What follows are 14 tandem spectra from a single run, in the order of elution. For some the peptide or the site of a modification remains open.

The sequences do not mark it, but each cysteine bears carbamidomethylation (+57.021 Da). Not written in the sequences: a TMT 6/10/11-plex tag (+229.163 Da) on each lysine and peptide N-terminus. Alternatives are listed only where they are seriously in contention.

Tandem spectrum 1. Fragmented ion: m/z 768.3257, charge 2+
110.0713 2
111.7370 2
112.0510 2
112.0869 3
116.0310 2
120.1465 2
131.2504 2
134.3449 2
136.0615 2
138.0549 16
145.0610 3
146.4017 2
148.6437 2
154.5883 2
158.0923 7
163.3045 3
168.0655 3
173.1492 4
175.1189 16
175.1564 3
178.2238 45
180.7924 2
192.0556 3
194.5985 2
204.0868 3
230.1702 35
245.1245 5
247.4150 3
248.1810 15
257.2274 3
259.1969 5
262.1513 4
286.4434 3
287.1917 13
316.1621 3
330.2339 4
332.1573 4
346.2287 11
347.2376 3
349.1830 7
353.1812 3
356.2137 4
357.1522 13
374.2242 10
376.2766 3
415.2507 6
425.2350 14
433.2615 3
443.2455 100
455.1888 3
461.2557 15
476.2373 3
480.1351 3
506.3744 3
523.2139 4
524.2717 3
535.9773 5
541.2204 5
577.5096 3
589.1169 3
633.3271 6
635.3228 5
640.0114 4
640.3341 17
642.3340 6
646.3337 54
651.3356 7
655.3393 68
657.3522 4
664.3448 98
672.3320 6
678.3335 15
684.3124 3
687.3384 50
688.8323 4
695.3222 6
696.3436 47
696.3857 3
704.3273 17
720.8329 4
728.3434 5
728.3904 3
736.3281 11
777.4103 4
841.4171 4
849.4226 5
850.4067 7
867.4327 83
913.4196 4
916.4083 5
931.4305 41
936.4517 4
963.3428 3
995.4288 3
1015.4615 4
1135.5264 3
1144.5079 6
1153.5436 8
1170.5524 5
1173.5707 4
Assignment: GSS(+79.97)PPSAM(+15.99)M(+15.99)SSR - 0.95
Peak labels:
112.09,R-NH3 immonium
158.09,y1-NH3
175.12,y1
230.17,whole tag
245.12,y2-NH3
259.20,a1
262.15,y2
287.19,b1
332.16,y3-NH3
346.23,a2
349.18,y3
356.21,b2-H2O
374.22,b2
443.25,b3-H3PO4
523.21,b3-H2O
541.22,b3
736.33,prec-CH4SO++
931.43,y9-CH4SO
995.43,y9

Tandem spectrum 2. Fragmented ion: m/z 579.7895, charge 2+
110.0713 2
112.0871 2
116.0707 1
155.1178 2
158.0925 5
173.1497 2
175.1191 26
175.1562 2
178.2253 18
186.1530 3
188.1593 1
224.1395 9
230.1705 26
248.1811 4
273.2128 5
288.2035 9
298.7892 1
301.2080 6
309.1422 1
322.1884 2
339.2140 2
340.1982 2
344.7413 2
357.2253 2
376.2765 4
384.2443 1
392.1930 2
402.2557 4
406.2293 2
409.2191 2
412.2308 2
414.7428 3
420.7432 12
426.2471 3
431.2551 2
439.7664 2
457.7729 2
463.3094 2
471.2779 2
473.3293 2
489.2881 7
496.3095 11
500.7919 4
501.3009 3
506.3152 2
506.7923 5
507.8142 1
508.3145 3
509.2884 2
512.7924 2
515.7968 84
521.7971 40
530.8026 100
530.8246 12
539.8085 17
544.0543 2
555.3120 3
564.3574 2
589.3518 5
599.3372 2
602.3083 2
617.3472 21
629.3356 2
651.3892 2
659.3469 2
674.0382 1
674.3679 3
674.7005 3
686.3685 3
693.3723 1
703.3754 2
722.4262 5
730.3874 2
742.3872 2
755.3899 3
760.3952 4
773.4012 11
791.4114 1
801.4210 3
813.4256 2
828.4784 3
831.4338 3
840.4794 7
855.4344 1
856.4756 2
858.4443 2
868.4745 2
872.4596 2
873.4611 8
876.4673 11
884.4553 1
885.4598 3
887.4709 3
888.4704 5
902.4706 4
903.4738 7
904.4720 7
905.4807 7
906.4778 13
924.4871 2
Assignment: ATSQSS(+79.97)IR - 0.85 or ATSQS(+79.97)SIR - 0.15
Peak labels (best match):
112.09,R-NH3 immonium
158.09,y1-NH3
175.12,y1
230.17,whole tag
273.21,a1
288.20,y2
301.21,b1
357.23,y3-H3PO4
384.24,b2-H2O
402.26,b2
471.28,b3-H2O
489.29,b3
530.80,prec-H3PO4++
589.35,a4
599.34,b4-H2O
617.35,b4
659.35,y6-H3PO4
686.37,b5-H2O
760.40,y7-H3PO4
773.40,b6-H3PO4

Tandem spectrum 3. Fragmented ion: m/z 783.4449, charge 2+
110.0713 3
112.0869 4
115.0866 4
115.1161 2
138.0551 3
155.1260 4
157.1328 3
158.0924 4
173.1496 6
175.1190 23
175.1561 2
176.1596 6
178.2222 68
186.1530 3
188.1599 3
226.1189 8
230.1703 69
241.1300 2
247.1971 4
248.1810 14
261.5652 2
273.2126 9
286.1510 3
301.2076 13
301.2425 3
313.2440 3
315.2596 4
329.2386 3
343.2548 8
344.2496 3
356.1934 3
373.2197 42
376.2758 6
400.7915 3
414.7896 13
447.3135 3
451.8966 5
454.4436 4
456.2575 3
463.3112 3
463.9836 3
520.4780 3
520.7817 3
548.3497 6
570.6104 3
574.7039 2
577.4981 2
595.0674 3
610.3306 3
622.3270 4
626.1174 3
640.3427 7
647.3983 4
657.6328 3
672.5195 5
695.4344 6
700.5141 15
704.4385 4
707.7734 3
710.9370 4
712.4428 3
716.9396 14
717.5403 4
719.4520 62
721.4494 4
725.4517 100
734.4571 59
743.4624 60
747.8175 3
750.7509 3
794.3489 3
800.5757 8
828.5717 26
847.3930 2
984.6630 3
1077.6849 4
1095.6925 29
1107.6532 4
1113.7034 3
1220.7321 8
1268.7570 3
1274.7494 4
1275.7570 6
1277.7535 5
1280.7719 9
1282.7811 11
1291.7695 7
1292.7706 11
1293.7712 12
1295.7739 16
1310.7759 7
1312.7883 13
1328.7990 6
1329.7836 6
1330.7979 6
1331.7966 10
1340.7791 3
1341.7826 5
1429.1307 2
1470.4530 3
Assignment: LKQPST(+79.97)PTR - 0.95 or LKQPS(+79.97)TPTR - 0.05
Peak labels (best match):
112.09,R-NH3 immonium
158.09,y1-NH3
175.12,y1
230.17,whole tag
315.26,a1
343.25,b1
356.19,y3-NH3
373.22,y3
456.26,y4-H3PO4
463.31,b4++
548.35,b6-H3PO4++
640.34,y6-H3PO4
647.40,b8-H3PO4++
672.52,a2
700.51,b2
734.46,prec-H3PO4++
800.58,a3
828.57,b3
1095.69,b6-H3PO4

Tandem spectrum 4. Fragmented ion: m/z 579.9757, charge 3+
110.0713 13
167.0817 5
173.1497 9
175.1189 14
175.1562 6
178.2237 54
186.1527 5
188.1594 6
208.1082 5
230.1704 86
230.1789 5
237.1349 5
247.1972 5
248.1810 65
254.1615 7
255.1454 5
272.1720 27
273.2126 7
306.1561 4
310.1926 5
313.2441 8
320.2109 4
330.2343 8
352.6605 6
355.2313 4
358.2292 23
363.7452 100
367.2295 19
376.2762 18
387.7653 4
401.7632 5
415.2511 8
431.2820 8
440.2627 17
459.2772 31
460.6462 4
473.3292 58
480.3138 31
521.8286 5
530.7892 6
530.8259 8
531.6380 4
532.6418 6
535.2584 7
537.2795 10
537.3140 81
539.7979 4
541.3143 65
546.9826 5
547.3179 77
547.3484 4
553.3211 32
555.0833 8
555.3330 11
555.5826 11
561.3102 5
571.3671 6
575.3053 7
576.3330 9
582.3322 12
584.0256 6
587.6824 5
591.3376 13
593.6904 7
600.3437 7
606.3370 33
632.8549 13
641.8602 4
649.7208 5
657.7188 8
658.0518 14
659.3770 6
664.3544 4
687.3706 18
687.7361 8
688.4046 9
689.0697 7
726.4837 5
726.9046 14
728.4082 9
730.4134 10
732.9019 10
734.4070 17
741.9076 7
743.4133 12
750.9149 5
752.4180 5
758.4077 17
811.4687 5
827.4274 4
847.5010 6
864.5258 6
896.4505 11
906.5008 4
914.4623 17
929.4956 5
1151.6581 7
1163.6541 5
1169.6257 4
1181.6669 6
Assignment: QTPMASS(+79.97)PRPK - 0.90 or QTPMAS(+79.97)SPRPK - 0.10
Peak labels (best match):
230.17,whole tag
330.23,a1
355.23,y4-NH3++
358.23,b1
363.75,y4++
376.28,y1
431.28,a2
459.28,b2
473.33,y2
547.32,prec-H3PO4+++
591.34,y9-H3PO4++
641.86,y10-H3PO4++
659.38,a4
687.37,b4
726.48,y4
730.41,a5
758.41,b5
827.43,b6-H2O
914.46,b7-H3PO4
1181.67,y9-H3PO4

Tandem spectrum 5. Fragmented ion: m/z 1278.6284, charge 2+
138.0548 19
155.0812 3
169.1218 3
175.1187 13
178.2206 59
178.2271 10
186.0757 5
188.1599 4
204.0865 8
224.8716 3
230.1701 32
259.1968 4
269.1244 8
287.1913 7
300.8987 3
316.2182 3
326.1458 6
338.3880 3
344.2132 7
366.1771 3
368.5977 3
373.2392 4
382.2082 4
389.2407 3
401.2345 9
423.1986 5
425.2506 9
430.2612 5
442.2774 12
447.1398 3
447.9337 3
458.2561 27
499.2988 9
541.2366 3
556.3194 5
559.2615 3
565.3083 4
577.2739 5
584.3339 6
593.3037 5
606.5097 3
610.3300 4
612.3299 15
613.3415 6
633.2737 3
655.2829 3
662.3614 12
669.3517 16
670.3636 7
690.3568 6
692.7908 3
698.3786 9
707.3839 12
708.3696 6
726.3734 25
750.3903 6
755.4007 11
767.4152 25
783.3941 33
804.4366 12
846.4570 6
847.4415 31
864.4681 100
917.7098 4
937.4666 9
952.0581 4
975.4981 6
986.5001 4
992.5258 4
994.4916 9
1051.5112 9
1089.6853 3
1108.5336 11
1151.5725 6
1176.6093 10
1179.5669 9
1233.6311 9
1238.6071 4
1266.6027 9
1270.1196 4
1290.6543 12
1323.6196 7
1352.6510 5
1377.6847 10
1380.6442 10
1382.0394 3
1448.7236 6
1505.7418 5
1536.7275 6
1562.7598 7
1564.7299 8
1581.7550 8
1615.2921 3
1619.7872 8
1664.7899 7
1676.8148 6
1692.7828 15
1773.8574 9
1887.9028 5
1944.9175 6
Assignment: GGGGPGGGGPGGGGASGGPSQPPGGGGPGIR - 0.99
Peak labels:
155.08,int. GP
175.12,y1
230.17,whole tag
259.20,a1
269.12,int. GGGP
287.19,b1
316.22,a2
326.15,int. PGGGG
344.21,b2
366.18,int. PPGGG
373.24,a3
401.23,b3
423.20,int. PGGGGP
425.25,y4-NH3
430.26,a4
442.28,y4
458.26,b4
499.30,y5
556.32,y6
584.33,a6
612.33,b6
613.34,y7
669.35,b7
670.36,y8
698.38,a8
726.37,b8
750.39,y9-NH3
755.40,a9
767.42,y9
783.39,b9
847.44,y10-NH3
864.47,y10
937.47,b11
975.50,y11-NH3
992.53,y11
994.49,b12
1051.51,b13
1108.53,b14
1151.57,a15
1176.61,y13
1179.57,b15
1233.63,y14
1238.61,a16
1266.60,b16
1270.12,prec-NH3++
1290.65,y15
1323.62,b17
1352.65,a18
1377.68,y16
1380.64,b18
1448.72,y17
1505.74,y18
1536.73,a20
1562.76,y19
1564.73,b20
1619.79,y20
1664.79,a21
1676.81,y21
1692.78,b21
1773.86,y22
1887.90,y24
1944.92,y25

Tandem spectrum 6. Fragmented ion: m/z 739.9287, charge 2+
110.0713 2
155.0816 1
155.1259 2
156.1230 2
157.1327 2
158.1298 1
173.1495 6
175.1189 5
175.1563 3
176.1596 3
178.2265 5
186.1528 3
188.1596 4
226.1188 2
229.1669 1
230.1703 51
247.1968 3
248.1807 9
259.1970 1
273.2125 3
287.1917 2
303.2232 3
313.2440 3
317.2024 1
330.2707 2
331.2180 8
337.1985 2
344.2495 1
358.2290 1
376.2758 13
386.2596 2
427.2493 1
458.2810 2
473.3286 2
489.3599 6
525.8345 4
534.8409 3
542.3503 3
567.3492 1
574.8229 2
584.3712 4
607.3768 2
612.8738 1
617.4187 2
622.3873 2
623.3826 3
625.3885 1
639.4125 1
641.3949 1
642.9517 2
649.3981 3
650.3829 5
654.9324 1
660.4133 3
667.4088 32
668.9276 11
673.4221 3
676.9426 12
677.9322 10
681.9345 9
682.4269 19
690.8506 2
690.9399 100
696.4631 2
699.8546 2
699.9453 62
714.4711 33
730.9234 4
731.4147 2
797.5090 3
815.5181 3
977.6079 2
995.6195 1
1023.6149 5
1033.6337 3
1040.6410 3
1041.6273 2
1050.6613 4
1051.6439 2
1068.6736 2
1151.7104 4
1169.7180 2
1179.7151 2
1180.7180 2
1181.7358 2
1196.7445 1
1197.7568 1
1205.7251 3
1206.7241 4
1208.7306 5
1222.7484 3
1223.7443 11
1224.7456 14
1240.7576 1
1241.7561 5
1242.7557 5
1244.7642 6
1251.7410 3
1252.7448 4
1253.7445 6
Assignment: TPRT(+79.97)PQLK - 0.99
Peak labels:
230.17,whole tag
303.22,a1
331.22,b1
376.28,y1
489.36,y2
525.83,y7-H3PO4++
567.35,b3-NH3
574.82,y7++
584.37,b3
617.42,y3
667.41,b4-H3PO4
690.94,prec-H3PO4++
696.46,y4-H2O
714.47,y4
730.92,prec-H2O++
731.41,prec-NH3++
797.51,y5-H3PO4
1050.66,y7-H3PO4

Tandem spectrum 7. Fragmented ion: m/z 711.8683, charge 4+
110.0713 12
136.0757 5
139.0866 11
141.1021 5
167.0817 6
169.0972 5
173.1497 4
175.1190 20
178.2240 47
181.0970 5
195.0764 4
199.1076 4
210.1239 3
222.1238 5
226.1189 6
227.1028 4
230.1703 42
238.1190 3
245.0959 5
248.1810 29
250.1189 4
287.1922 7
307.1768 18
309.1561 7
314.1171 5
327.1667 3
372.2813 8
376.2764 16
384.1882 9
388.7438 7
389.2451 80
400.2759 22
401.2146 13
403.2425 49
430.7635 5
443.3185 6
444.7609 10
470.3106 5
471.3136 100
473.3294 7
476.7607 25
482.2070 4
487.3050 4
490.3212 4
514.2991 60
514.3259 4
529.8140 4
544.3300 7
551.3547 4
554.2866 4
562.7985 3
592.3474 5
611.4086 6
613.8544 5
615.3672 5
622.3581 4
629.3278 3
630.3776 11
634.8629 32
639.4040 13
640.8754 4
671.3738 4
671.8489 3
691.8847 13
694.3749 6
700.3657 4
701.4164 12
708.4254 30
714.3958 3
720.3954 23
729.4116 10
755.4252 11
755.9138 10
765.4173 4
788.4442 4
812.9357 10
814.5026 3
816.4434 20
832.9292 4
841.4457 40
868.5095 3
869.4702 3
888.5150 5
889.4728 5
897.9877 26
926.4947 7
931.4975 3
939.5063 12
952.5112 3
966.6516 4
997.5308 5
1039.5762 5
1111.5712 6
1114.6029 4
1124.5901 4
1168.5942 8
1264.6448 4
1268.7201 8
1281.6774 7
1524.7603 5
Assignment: GIAPAS(+79.97)PM(+15.99)LGNAGNPNKADIPER - 0.99
Peak labels:
141.10,int. AP-CO
169.10,int. AP
175.12,y1
199.11,int. PE-CO
227.10,int. PE
230.17,whole tag
245.10,int. PM(+15.99)
287.19,b1
372.28,a2
384.19,y3-NH3
400.28,b2
401.21,y3
443.32,a3
471.31,b3
514.30,y4
544.33,int. KAD
611.41,a5
629.33,y5
634.86,y9++
639.40,b5
691.88,y10++
700.37,y6
708.43,b6-H3PO4
720.40,y11++
755.43,int. PNKAD
755.91,y12++
812.94,y13++
832.93,y14-NH3++
841.45,y14++
868.51,int. PNKADI
889.47,y15-NH3++
897.99,y15++
952.51,b8-H3PO4
1268.72,y9

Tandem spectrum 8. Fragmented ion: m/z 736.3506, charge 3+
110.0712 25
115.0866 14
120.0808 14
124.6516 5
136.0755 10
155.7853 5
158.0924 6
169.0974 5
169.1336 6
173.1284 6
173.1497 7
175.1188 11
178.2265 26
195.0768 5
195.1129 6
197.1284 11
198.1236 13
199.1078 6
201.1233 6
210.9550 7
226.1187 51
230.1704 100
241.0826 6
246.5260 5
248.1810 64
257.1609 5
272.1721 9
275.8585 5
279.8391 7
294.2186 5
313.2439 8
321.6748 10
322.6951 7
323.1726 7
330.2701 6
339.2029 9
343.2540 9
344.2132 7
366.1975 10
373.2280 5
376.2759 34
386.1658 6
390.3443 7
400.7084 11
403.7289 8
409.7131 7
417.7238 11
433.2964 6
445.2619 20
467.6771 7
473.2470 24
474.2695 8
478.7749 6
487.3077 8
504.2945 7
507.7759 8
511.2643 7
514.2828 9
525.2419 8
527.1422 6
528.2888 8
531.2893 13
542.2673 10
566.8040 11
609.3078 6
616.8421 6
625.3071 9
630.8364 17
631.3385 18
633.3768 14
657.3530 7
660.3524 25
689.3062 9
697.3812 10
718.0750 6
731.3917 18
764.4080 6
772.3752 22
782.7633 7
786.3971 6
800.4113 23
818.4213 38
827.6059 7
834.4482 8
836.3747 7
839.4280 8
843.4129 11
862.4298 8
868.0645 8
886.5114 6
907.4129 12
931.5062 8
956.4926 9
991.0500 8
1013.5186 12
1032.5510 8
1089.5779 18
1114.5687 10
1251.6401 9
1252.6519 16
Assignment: SQSQASLTGLAFM(+15.99)S(+79.97)PSNR - 0.98
Peak labels:
120.08,F immonium
158.09,y1-NH3
175.12,y1
230.17,whole tag
445.26,b2
467.68,y7++
473.25,y4
504.29,a3
514.28,b3-H2O
542.27,y5-H3PO4
660.35,b4
689.31,y6-H3PO4
731.39,b5
800.41,b6-H2O
818.42,b6
836.37,y7-H3PO4
907.41,y8-H3PO4
931.51,b7
1032.55,b8
1089.58,b9

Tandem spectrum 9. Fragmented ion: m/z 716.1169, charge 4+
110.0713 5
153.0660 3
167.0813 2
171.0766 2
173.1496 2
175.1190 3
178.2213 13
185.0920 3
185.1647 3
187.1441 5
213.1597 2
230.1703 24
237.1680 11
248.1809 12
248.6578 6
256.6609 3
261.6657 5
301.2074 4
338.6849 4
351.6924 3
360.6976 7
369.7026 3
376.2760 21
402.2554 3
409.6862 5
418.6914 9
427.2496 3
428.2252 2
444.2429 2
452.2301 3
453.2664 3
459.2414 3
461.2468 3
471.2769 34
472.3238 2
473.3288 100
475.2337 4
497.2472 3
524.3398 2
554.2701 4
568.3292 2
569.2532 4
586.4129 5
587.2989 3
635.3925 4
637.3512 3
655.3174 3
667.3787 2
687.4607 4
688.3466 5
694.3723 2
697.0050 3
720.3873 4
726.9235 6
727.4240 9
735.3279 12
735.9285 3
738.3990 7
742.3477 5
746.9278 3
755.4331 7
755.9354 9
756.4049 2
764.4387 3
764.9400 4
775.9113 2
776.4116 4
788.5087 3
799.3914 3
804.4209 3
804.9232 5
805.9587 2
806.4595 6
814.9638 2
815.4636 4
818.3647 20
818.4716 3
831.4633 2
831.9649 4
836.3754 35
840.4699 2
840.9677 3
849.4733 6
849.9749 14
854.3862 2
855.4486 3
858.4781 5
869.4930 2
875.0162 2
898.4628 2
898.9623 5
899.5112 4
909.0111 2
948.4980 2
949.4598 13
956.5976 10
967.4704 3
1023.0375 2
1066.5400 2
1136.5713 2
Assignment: ATS(+79.97)PSTLVSTGPSSRS(+79.97)PATTLPK - 0.70 or ATS(+79.97)PSTLVSTGPS(+79.97)SRSPATTLPK - 0.15 or ATS(+79.97)PSTLVSTGPSS(+79.97)RSPATTLPK - 0.15
Peak labels (best match):
167.08,int. PS-H2O
185.09,int. PS
185.16,int. LV-CO
213.16,int. LV
230.17,whole tag
237.17,y2++
301.21,b1
376.28,y1
402.26,b2
428.23,int. PSSR
471.28,b3-H3PO4
473.33,y2
568.33,b4-H3PO4
569.25,b3
586.41,y3
687.46,y4
726.92,y12-H3PO4++
727.42,y12-H3PO4++ isotope
735.33,b5-H2O
755.43,y13-H3PO4++
755.94,y13-H3PO4++ isotope
756.40,b6-H3PO4
775.91,y12++
776.41,y12++ isotope
788.51,y5
804.42,y13++
804.92,y13++ isotope
805.96,y14-H3PO4++
836.38,b6-H2O
849.47,y15-H3PO4++
854.39,b6
869.49,b7-H3PO4
898.46,y15++
949.46,b7-H2O
956.60,y7
967.47,b7
1066.54,b8

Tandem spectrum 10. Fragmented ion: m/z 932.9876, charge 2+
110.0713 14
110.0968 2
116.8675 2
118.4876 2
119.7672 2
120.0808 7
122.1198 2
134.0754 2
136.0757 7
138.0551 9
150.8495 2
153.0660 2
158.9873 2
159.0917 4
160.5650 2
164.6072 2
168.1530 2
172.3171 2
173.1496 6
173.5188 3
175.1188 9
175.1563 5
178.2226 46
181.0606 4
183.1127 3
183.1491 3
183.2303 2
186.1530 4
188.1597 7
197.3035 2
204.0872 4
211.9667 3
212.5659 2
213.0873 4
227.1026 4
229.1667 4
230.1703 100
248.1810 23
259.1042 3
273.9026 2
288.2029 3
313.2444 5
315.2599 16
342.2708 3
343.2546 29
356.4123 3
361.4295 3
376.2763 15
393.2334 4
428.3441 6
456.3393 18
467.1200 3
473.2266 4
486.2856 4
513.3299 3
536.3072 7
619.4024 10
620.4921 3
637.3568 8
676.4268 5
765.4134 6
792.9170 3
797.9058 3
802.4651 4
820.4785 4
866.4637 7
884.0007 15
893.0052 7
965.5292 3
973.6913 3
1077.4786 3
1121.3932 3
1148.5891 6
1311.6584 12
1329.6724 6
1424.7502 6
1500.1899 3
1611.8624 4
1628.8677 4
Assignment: IIYGGS(+79.97)VTGATCK - 0.98
Peak labels:
136.08,Y immonium
230.17,whole tag
315.26,a1
343.25,b1
376.28,y1
428.34,a2
456.34,b2
536.31,y2
619.40,b3
637.36,y3
676.43,b4
765.41,y5
802.47,b6-H3PO4
866.46,y6
884.00,prec-H3PO4++
965.53,y7
1148.59,y10-H3PO4
1311.66,b11-H2O
1329.67,b11
1424.75,y12-H3PO4

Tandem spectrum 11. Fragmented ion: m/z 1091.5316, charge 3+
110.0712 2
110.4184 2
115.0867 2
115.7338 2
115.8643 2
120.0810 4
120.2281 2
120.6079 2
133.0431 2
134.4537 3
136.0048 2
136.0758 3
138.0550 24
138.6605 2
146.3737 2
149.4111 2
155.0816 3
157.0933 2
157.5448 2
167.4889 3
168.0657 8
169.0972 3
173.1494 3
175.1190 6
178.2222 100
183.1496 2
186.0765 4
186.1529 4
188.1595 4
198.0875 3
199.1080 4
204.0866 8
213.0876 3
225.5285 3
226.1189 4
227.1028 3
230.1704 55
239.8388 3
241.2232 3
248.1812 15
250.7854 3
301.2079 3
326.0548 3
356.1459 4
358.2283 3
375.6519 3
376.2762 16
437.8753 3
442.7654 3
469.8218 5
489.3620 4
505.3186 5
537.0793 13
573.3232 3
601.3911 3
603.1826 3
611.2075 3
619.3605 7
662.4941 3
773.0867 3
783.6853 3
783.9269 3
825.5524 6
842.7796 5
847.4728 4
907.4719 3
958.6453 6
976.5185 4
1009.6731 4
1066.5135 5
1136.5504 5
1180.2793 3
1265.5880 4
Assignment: RLAALALASSENSST(+79.97)PEECEEVNEK - 0.45 or RLAALALASSENSS(+79.97)TPEECEEVNEK - 0.20 or RLAALALASSENS(+79.97)STPEECEEVNEK - 0.10 or RLAALALASS(+79.97)ENSSTPEECEEVNEK - 0.05
Peak labels (best match):
133.04,C(cam) immonium
230.17,whole tag
376.28,y1
469.82,b7++
505.32,y2
619.36,y3
825.55,b6
847.47,y5
976.52,y6
1009.67,b8
1136.55,y7
1265.59,y8

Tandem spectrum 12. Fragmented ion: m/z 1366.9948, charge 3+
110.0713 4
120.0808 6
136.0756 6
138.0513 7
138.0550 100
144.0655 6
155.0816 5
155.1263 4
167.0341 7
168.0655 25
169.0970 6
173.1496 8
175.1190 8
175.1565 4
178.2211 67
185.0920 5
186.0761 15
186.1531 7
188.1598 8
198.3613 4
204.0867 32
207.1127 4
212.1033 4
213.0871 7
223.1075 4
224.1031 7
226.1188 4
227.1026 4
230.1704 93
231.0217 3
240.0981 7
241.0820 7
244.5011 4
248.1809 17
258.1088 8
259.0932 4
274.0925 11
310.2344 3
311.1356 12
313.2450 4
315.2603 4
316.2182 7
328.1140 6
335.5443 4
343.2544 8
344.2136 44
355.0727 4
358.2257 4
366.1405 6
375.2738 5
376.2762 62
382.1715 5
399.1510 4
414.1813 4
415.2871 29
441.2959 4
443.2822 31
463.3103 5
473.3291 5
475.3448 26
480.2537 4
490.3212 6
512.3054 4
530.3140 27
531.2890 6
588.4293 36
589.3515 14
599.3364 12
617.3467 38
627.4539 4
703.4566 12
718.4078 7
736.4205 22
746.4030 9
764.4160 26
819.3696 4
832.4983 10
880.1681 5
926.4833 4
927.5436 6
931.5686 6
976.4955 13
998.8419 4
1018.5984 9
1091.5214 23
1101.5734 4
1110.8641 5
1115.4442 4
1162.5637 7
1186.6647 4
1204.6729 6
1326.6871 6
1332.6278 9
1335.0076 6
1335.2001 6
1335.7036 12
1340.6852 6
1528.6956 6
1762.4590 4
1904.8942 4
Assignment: NVSSFPDDATS(+79.97)PLQENRNNQGTVNWSVEDIVK - 0.90 or NVSSFPDDAT(+79.97)SPLQENRNNQGTVNWSVEDIVK - 0.10
Peak labels (best match):
120.08,F immonium
230.17,whole tag
316.22,a1
328.11,int. PDD
344.21,b1
376.28,y1
399.15,int. PDDA
415.29,a2
443.28,b2
475.34,y2
512.31,b3-H2O
530.31,b3
588.43,y3
589.35,a4
599.34,b4-H2O
617.35,b4
703.46,y4
736.42,a5
746.40,b5-H2O
764.42,b5
832.50,y5
931.57,y6
976.50,b7
1018.60,y7
1091.52,b8
1101.57,y17++
1162.56,b9
1186.66,y8-H2O
1204.67,y8
1326.69,y21-NH3++
1332.63,b11-H3PO4
1335.20,y21++
1335.70,y21++ isotope

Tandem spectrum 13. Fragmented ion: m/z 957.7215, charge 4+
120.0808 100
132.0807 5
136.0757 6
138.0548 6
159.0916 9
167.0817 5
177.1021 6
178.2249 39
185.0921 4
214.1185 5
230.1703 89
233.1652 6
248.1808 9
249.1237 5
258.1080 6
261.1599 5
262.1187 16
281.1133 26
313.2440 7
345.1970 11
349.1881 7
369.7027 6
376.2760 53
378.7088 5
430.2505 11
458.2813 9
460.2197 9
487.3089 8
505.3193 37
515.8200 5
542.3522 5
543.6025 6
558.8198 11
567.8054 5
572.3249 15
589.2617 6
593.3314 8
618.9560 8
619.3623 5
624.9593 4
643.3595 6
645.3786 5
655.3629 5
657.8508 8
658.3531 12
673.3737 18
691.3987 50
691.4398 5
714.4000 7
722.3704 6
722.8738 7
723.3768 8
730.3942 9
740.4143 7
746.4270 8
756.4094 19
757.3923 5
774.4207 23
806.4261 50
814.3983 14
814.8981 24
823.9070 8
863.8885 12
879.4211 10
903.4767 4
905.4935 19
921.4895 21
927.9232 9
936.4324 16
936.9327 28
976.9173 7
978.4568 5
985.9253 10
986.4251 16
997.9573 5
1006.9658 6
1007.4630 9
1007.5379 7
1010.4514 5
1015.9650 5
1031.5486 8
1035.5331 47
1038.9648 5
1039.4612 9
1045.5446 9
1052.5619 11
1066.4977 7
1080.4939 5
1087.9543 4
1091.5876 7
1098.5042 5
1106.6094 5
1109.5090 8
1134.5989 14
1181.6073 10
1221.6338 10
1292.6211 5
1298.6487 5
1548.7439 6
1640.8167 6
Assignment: DLNTTFNVSEES(+79.97)PSKPSFQEFVDWEK - 0.95
Peak labels:
120.08,F immonium
159.09,W immonium
167.08,int. PS-H2O
185.09,int. PS
214.12,int. NV
230.17,whole tag
249.12,int. TF
258.11,int. QE
262.12,int. FN
345.20,b1
376.28,y1
458.28,b2
460.22,int. PSFQ
487.31,y2-H2O
505.32,y2
542.35,int. PSK
572.32,b3
589.26,int. PSFQE
645.38,a4
655.36,b4-H2O
673.37,b4
691.40,y3
746.43,a5
756.41,b5-H2O
757.39,b5-NH3
774.42,b5
806.43,y4
814.90,y23++++
903.48,b6-H2O
905.49,y5
921.49,b6
1007.54,a7
1035.53,b7
1045.54,b15-H3PO4++
1052.56,y6
1091.59,y14++
1106.61,a8
1134.60,b8
1181.61,y7
1221.63,b9
1298.65,y18-H3PO4++
1548.74,b12-H3PO4
1640.82,y11

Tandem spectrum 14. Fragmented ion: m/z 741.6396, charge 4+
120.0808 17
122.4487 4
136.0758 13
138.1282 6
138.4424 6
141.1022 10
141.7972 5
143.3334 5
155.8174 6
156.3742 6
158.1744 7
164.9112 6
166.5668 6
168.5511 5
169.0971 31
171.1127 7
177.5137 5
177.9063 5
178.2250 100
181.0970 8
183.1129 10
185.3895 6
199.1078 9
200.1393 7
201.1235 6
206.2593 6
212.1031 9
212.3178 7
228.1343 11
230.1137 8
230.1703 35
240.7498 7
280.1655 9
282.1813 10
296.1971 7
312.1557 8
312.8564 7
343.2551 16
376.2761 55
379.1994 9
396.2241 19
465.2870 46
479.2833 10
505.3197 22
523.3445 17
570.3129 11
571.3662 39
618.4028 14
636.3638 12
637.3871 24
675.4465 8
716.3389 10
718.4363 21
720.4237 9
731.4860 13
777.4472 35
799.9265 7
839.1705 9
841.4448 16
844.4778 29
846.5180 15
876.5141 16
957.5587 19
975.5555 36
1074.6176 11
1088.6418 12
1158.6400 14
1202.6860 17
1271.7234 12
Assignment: LLDFGS(+79.97)LSNLQVTQPTVGM(+15.99)NFK - 0.95
Peak labels:
120.08,F immonium
230.17,whole tag
343.26,b1
376.28,y1
523.34,y2
571.37,b3
637.39,y3
718.44,b4
720.42,y4-CH4SO
777.45,y5-CH4SO
841.44,y5
844.48,b6-H3PO4
876.51,y6-CH4SO
957.56,b7-H3PO4
1074.62,y8-CH4SO
1158.64,b9-H3PO4
1271.72,b10-H3PO4

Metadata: In terms of species, the sample is from Mus musculus. Sample details: strain: mouse embryonic fibroblasts; material: cells; medium: 25 mM glucose medium; extract: Fe-NTA phosphopeptide enrichment; mixed genotypes: IRE1 knockout and IRE1 knockout with IRE1-HA re-expression. For digestion, trypsin was used. Instrument and fragmentation method: Orbitrap Fusion Lumos, HCD.